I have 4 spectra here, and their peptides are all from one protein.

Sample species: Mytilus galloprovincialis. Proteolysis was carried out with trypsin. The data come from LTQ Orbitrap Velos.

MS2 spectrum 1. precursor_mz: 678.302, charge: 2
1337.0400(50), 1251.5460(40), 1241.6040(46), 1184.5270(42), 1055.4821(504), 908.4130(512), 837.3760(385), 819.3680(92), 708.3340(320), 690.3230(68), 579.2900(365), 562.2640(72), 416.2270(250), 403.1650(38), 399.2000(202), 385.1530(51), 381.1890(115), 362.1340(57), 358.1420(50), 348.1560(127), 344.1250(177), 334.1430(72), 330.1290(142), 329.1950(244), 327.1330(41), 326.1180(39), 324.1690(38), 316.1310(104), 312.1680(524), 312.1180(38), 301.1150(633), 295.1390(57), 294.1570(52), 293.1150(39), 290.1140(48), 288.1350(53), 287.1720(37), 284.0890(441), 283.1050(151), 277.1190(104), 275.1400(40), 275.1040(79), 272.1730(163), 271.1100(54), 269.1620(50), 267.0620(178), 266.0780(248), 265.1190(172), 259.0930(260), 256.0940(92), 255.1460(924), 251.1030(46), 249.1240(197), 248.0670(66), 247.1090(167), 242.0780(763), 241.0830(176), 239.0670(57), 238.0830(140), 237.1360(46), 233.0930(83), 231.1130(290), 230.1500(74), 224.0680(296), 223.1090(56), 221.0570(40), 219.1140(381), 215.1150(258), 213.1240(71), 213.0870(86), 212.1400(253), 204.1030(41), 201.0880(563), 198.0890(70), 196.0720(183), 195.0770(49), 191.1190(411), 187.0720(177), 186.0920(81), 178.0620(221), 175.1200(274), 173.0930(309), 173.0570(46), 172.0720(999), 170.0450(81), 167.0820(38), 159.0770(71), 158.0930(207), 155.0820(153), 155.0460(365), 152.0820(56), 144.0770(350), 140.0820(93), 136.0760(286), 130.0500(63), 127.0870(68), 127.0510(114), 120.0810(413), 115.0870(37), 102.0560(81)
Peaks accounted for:
- 175.1200: y1
- 272.1730: y2
- 329.1950: y3
- 416.2270: y4
- 579.2900: y5
- 708.3340: y6
- 837.3760: y7
- 908.4130: y8
- 1055.4821: y9
- 1184.5270: y10
- 172.0720: b2
- 301.1150: b3
- 158.0930: y1-NH3
- 255.1460: y2-NH3
- 312.1680: y3-NH3
- 399.2000: y4-NH3
- 562.2640: y5-NH3
- 690.3230: y6-H2O
- 819.3680: y7-H2O
- 155.0460: b2-NH3
- 283.1050: b3-H2O
- 284.0890: b3-NH3
- 144.0770: a2
- 127.0870: int(GP-CO)
- 155.0820: int(GP)
- 159.0770: int(GE-CO)
- 173.0930: int(AE-CO)
- 187.0720: int(GE)
- 191.1190: int(FA-CO)
- 201.0880: int(AE)
- 219.1140: int(FA)
- 223.1090: int(YS-CO)
- 233.0930: int(YS-H2O)
- 241.0830: int(EE-H2O)
- 249.1240: int(EF-CO)
- 251.1030: int(YS)
- 259.0930: int(EE)
- 265.1190: int(EY-CO)
- 275.1040: int(EY-H2O)
- 277.1190: int(EF)
- 293.1150: int(EY)
- 312.1180: int(AEE-H2O)
- 316.1310: int(GEF-H2O)
- 330.1290: int(AEE)
- 334.1430: int(GEF)
- 348.1560: int(EFA)
- 102.0560: imm(E)
- 120.0810: imm(F)
- 136.0760: imm(Y)
First choice: NGEFAEEYSGPR
Confidence in the match: 99%

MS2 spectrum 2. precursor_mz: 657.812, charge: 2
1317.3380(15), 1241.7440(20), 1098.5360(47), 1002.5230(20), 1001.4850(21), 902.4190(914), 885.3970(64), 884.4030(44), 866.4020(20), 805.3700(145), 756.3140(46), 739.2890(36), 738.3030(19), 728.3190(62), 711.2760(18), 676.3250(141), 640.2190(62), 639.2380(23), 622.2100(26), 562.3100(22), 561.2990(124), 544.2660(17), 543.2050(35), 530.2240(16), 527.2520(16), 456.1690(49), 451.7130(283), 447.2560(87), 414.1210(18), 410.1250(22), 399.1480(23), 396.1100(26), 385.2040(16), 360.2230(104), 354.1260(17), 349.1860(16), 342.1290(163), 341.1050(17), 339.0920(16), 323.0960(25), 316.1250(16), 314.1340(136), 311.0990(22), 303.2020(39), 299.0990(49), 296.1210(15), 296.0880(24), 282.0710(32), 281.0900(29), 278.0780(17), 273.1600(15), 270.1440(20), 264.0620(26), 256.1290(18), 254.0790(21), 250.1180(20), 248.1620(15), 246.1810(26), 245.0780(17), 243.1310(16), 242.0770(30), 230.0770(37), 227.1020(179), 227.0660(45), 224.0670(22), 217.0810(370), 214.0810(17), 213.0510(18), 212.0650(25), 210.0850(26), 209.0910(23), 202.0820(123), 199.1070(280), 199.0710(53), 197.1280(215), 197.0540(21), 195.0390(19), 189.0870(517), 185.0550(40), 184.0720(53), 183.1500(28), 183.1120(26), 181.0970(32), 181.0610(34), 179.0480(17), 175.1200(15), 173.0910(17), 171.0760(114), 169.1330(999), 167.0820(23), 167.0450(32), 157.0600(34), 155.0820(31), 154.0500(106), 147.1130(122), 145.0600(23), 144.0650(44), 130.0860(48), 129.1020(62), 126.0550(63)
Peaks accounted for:
- 147.1130: y1
- 246.1810: y2
- 303.2020: y3
- 360.2230: y4
- 447.2560: y5
- 561.2990: y6
- 676.3250: y7
- 805.3700: y8
- 902.4190: y9
- 451.7130: y9++
- 1001.4850: y10
- 1098.5360: y11
- 217.0810: b2
- 314.1340: b3
- 129.1020: y1-H2O
- 130.0860: y1-NH3
- 544.2660: y6-NH3
- 884.4030: y9-H2O
- 885.3970: y9-NH3
- 199.0710: b2-H2O
- 296.1210: b3-H2O
- 189.0870: a2
- 145.0600: int(SG)
- 169.1330: int(PV-CO)
- 184.0720: int(NS-H2O)
- 197.1280: int(PV)
- 199.1070: int(EP-CO)
- 202.0820: int(NS)
- 209.0910: int(EP-H2O)
- 227.0660: int(ED-H2O)
- 227.1020: int(EP)
- 230.0770: int(DN)
- 245.0780: int(ED)
- 316.1250: int(NSGG)
- 342.1290: int(PED)
- 456.1690: int(PEDN)
- 543.2050: int(PEDNS)
First choice: SEPVPEDNSGGVK
Confidence in the match: 99%

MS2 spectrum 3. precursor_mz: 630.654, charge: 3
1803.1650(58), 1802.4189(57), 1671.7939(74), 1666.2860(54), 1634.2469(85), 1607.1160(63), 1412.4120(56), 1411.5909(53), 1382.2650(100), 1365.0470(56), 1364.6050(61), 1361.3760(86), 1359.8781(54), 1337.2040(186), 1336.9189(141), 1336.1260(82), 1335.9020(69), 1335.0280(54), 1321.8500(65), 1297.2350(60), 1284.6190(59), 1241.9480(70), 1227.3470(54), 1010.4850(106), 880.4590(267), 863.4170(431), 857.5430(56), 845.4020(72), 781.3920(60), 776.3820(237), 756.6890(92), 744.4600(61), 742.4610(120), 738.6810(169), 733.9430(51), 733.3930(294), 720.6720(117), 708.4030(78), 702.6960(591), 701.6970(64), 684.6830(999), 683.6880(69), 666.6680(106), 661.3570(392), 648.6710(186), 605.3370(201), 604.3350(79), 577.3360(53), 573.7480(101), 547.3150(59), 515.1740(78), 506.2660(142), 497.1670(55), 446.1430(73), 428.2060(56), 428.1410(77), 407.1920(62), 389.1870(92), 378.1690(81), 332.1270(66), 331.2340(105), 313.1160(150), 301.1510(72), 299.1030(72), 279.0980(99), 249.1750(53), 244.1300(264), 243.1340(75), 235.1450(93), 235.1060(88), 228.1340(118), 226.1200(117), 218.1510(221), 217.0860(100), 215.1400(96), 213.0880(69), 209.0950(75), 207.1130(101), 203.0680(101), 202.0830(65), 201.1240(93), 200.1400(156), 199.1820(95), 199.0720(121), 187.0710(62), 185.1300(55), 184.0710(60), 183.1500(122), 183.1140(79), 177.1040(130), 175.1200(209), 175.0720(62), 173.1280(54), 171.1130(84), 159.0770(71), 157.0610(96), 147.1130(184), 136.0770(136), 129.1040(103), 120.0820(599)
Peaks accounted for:
- 147.1130: y1
- 218.1510: y2
- 331.2340: y3
- 547.3150: y5
- 604.3350: y6
- 661.3570: y7
- 776.3820: y8
- 863.4170: y9
- 1010.4850: y10
- 244.1300: b2
- 407.1920: b3
- 506.2660: b4
- 605.3370: b5
- 733.3930: b7
- 880.4590: b8
- 129.1040: y1-H2O
- 200.1400: y2-H2O
- 201.1240: y2-NH3
- 845.4020: y9-H2O
- 226.1200: b2-H2O
- 389.1870: b3-H2O
- 577.3360: a5
- 184.0710: int(GGS-H2O)
- 202.0830: int(GGS)
- 228.1340: int(VAG)
- 378.1690: int(DYV)
- 120.0820: imm(F)
- 136.0770: imm(Y)
First choice: KDYVVAGFFSDGGSELAK
Confidence in the match: 99%

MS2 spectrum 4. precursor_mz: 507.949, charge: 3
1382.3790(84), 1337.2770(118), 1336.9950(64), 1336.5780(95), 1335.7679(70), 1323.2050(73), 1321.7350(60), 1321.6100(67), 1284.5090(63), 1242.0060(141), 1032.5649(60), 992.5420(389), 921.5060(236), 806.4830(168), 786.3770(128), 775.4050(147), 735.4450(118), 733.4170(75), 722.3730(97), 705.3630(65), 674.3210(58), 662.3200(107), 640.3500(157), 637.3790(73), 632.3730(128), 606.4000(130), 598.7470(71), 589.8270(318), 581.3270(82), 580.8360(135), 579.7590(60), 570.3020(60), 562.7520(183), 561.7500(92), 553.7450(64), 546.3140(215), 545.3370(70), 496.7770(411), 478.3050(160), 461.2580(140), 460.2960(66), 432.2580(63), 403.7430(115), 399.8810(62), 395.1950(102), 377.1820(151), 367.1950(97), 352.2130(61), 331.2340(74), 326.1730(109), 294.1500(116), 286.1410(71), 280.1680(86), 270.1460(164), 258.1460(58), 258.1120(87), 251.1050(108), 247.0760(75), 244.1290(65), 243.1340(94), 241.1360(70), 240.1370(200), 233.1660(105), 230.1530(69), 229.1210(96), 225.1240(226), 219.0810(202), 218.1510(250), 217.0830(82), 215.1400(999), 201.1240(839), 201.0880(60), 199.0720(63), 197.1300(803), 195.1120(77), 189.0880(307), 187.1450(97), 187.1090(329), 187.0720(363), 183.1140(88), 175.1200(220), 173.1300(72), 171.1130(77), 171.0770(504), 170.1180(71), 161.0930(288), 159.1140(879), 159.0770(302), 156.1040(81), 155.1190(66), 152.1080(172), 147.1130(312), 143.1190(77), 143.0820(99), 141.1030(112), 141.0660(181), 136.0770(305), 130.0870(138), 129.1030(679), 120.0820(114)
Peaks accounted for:
- 147.1130: y1
- 218.1510: y2
- 331.2340: y3
- 478.3050: y4
- 606.4000: y5
- 735.4450: y6
- 806.4830: y7
- 403.7430: y7++
- 921.5060: y8
- 461.2580: y8++
- 992.5420: y9
- 496.7770: y9++
- 546.3140: y10++
- 589.8270: y11++
- 640.3500: y12++
- 243.1340: b2
- 129.1030: y1-H2O
- 130.0870: y1-NH3
- 201.1240: y2-NH3
- 460.2960: y4-H2O
- 225.1240: b2-H2O
- 326.1730: b3-H2O
- 215.1400: a2
- 240.1370: int(SVA-H2O)
- 258.1120: int(ADA)
- 258.1460: int(SVA)
- 286.1410: int(VAD)
- 120.0820: imm(F)
First choice: ELTSVADAEKFLAK
Confidence in the match: 99%

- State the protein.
  Protein disulfide-isomerase (MGAL_10B041861, A0A8B6G1S8).

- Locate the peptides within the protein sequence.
  NGEFAEEYSGPR (100-111), ELTSVADAEKFLAK (130-143), KDYVVAGFFSDGGSELAK (144-161), SEPVPEDNSGGVK (353-365).

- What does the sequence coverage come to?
  That is 57 of 492 residues, so 12%.